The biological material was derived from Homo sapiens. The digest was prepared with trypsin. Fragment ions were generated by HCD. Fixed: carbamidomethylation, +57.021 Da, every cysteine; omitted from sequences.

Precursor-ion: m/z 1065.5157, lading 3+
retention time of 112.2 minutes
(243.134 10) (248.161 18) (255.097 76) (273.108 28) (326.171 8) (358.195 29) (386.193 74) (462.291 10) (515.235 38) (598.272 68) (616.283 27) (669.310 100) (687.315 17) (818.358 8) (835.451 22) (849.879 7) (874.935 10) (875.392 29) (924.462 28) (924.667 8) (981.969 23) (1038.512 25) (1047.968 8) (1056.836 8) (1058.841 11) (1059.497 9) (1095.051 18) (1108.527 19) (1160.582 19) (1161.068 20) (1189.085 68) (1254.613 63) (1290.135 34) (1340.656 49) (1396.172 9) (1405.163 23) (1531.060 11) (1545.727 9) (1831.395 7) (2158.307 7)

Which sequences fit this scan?
[Acetyl]-TELETAMGMIIDVFSRYSGSEGSTQTLTK
ID confidence: very high

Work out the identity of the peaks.
internal-EL = 243.134, y2 = 248.161, b2-18 = 255.097, b2 = 273.108, a3 = 358.195, b3 = 386.193, y4 = 462.291, b4 = 515.235, b5-18 = 598.272, b5 = 616.283, b6-18 = 669.310, b6 = 687.315, b7 = 818.358, y8 = 835.451, y16^2 = 874.935, b8 = 875.392, y17^2 = 924.462, y18^2 = 981.969, y19^2 = 1038.512, parent-18^3 = 1059.497, y20^2 = 1095.051, y11 = 1108.527, y21^2 = 1160.582, y22^2 = 1189.085, y23^2 = 1254.613, y24^2 = 1290.135, y25^2 = 1340.656, y26-18^2 = 1396.172, y26^2 = 1405.163

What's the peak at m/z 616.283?
m/z 616.283 = b5; the first 5 residues (TELET), charge 1+.

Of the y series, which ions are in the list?
y2, y4, y8, y11, y16, y17, y18, y19, y20, y21, y22, y23, y24, y25 and y26.

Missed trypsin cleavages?
1, located after R16.